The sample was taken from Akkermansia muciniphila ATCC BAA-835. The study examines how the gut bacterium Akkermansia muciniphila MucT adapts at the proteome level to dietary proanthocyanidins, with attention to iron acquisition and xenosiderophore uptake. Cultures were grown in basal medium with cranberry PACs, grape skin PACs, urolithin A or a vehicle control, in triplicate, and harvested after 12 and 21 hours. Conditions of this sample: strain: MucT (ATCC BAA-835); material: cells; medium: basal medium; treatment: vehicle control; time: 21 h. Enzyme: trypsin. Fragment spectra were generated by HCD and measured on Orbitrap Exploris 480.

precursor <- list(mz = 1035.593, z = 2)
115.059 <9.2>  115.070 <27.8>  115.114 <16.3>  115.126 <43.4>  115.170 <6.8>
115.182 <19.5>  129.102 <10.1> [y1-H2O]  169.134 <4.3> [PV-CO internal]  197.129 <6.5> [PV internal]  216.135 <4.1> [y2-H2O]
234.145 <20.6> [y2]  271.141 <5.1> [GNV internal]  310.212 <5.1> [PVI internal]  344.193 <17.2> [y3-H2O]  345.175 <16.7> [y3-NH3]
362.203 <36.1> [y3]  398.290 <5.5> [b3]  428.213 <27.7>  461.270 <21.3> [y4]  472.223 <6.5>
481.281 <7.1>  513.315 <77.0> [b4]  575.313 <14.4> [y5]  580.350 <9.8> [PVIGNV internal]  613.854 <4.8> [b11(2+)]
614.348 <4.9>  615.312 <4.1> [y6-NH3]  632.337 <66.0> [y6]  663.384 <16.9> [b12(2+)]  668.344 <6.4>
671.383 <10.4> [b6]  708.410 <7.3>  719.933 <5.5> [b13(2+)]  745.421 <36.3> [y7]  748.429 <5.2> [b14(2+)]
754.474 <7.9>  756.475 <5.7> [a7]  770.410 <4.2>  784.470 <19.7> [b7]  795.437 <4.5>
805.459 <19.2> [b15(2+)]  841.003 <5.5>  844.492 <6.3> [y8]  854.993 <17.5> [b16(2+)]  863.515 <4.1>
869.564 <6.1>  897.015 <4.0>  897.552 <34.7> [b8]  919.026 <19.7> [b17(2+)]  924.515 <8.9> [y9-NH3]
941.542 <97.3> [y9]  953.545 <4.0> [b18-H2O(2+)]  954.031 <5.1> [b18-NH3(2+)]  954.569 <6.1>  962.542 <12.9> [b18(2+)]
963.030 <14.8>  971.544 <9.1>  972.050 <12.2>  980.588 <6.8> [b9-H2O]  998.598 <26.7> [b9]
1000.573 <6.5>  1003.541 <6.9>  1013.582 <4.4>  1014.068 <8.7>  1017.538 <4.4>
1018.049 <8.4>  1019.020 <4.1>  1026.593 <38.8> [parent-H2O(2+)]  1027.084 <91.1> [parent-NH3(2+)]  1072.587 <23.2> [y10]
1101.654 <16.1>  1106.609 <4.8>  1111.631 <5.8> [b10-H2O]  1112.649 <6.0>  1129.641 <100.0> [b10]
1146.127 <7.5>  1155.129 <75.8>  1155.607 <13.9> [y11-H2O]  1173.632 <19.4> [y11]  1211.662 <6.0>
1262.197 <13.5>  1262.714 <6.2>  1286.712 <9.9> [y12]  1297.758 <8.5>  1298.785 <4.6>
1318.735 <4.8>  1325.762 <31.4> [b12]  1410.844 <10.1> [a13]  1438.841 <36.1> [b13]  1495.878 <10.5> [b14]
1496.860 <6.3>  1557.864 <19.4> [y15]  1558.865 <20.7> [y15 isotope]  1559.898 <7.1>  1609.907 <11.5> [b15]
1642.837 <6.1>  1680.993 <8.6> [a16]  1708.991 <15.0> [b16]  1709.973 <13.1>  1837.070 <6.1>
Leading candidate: RKIDSALLTMPVIGNVQSK - firm, 99%
Molecular formula: C90H160N26O27S
Monoisotopic mass: 2069.1667 Da
Matched intensity: 70%
Bonds covered: 15 of 18
From protein: Type II secretion system protein (Amuc_1584, B2ULL7)
Species: Akkermansia muciniphila
Observed mass: 2069.171 Da
Stretches of unproven order: R1-I3, S5-A6